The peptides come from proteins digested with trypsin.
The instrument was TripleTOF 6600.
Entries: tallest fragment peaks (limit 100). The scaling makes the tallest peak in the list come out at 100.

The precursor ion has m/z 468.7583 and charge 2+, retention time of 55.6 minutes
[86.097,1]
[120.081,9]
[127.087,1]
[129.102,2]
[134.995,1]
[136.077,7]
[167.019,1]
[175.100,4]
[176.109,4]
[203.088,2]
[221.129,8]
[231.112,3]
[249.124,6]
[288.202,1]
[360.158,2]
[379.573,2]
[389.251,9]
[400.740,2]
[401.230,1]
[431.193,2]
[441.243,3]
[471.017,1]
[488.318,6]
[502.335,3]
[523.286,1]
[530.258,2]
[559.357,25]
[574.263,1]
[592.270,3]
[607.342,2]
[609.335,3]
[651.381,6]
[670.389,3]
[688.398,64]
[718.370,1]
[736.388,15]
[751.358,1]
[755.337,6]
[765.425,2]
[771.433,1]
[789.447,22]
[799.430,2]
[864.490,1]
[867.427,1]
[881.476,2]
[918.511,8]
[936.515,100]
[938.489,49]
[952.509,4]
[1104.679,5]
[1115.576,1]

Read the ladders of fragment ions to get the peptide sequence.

Precursor m/z 468.7583 at 2+ works out to 935.502 Da neutral mass.

y ladder from the C-terminus, baseline water + proton = 19.018:
y2 288.202: +269.184 = possibly L/I + R
y3 389.251: +101.049 = T
y4 502.335: +113.084 = L/I
y5 559.357: +57.022 = G
y6 688.398: +129.041 = E
y7 789.447: +101.049 = T
From: last y ion; to: whole peptide (MH+); difference: 147.06 = F

From these steps alone: FTEGLT<gap 269.184>. I and L are not distinguished.

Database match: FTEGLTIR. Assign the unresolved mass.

269.184 = IR (calculated 269.185)
Calculated mass 935.508 Da; observed 935.502 Da.

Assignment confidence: 0.99
Labelled peaks: 288.20 y2; 389.25 y3; 502.34 y4; 559.36 y5; 688.40 y6; 789.45 y7; 249.12 b2; 670.39 y6-H2O; 771.43 y7-H2O; 231.11 b2-H2O; 360.16 b3-H2O; 530.26 b5-H2O; 221.13 a2; 936.52 prec; 86.10 imm L/I; 120.08 imm F